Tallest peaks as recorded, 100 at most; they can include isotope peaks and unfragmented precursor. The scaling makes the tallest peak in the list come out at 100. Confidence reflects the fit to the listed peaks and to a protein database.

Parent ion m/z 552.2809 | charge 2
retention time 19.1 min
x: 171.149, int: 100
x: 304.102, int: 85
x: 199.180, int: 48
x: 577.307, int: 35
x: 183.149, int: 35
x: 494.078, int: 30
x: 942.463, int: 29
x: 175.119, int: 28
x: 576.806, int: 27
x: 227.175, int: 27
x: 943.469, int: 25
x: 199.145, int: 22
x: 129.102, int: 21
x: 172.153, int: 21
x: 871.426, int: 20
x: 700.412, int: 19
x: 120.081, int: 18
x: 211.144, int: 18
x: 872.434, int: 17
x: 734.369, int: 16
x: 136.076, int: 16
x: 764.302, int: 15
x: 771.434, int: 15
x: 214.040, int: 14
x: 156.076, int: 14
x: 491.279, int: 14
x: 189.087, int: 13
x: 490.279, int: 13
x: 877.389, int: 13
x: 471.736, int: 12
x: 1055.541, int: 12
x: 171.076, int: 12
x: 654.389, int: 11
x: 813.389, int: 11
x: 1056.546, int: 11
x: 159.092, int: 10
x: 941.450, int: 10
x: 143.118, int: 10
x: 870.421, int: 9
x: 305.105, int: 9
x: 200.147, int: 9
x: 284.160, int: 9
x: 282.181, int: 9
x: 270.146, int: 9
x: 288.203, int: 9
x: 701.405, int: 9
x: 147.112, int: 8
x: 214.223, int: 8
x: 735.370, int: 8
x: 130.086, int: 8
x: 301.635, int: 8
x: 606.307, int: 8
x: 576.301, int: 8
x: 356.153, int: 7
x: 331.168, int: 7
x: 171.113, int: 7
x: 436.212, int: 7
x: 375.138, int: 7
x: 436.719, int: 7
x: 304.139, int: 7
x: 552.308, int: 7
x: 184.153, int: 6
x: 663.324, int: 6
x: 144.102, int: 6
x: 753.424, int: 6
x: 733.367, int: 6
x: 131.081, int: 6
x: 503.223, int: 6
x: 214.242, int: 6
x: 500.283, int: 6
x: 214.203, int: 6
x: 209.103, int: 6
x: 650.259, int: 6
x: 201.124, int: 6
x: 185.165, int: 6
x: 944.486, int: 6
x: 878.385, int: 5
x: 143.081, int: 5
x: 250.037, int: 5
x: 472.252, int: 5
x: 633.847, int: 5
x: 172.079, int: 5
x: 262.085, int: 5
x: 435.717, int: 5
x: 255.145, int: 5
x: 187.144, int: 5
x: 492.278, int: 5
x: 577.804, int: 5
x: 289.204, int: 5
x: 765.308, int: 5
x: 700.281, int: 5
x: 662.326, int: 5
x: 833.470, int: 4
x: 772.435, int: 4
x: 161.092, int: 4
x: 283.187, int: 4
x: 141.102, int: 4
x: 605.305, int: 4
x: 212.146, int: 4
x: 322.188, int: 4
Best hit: ILINM[Oxidation]FAEH (90%)
Mods: oxidation on M5; Molecular formula: C50H78N12O14S; Matched intensity: 14%; Bonds covered: 6 of 8; Stretches of unproven order: A7-E8
Peak labels: 120.081 (immonium F) | 156.076 (y1) | 199.180 (a2) | 227.175 (b2) | 356.153 (y3) | 503.223 (y4) | 650.259 (y5) | 764.302 (y6) | 765.308 (y6 M+1) | 813.389 (y7-CH4SO) | 877.389 (y7) | 878.385 (y7 M+1)

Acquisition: The digesting enzyme was trypsin. Spectra were recorded on Q Exactive HF using HCD fragmentation.